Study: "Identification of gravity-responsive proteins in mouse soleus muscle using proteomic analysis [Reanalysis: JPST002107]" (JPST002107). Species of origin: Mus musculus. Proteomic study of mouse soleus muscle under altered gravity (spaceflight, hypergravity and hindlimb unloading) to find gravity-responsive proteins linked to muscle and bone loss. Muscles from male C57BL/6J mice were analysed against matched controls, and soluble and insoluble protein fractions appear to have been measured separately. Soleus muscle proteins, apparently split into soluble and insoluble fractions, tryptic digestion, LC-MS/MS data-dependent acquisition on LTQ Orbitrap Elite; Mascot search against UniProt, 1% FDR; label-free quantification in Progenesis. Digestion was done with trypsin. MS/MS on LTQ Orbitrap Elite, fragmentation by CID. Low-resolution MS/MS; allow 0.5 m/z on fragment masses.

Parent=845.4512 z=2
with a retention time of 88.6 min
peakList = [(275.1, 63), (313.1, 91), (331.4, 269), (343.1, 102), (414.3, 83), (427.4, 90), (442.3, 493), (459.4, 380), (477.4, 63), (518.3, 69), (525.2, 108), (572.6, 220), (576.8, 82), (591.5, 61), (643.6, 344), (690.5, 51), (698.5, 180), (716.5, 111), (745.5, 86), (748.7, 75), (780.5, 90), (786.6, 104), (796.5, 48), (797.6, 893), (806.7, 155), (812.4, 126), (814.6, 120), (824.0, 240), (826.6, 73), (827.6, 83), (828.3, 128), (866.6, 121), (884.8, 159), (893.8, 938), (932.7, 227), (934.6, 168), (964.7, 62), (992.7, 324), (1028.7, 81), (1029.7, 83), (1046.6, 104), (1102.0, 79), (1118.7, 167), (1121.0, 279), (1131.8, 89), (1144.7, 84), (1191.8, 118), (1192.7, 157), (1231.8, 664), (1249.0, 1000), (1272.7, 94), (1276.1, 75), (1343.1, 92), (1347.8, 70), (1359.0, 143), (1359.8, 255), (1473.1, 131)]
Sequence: [Carbamyl]-GQNVQQVSYAIGALAK [fairly high, 90%]
Error: +1.9 ppm
Explained intensity: 63%
Cleavages seen: 9 of 15
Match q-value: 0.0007
Species: Mus musculus
Measured neutral mass: 1688.888 Da
Residues the ladder does not order: G1-N3, G12-A13, L14-K16
Annotation:
- 331.4: y3
- 414.3: a4
- 442.3: b4
- 459.4: y5
- 572.6: y6
- 643.6: y7
- 698.5: b6
- 780.5: b7-NH3
- 786.6: y15-H2O 2+
- 797.6: b7
- 806.7: y8
- 866.6: b8-H2O
- 893.8: y9
- 992.7: y10
- 1029.7: b9-H2O
- 1118.7: b10
- 1231.8: b11
- 1249.0: y12
- 1347.8: y13
- 1359.8: b13